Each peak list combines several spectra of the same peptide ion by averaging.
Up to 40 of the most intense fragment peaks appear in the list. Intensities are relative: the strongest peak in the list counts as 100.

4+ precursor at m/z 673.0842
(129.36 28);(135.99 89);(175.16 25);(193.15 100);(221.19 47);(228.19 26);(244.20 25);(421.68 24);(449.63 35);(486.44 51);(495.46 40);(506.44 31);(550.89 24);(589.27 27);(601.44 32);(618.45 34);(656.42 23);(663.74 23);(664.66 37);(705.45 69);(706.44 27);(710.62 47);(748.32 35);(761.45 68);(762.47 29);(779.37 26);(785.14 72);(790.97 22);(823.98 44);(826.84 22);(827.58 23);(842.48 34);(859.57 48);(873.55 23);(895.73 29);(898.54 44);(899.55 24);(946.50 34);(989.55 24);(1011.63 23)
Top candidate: GYVQLHTTHGDLNLELHC[+57.0215]DITPR
Probability: 0.99
PTMs: carbamidomethylation on C18; Molecular formula: C116H181N35O37S; Calculated monoisotopic mass: 2688.3078 Da; Explained intensity: 48%
Assignments: immonium Y 135.99, y1 175.16, a2 193.15, b2 221.19, y4 486.44, y8(2+) 506.44, y5 601.44, y19(3+) 748.32, y6 761.45, y6 isotope 762.47, y20(3+) 790.97, y21(3+) 823.98, y14(2+) 826.84, y15(2+) 895.73, y7 898.54, y7 isotope 899.55, y8 1011.63

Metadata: The material is from Zea mays. Fragmentation | HCD. Low-resolution MS/MS; allow 0.5 m/z on fragment masses.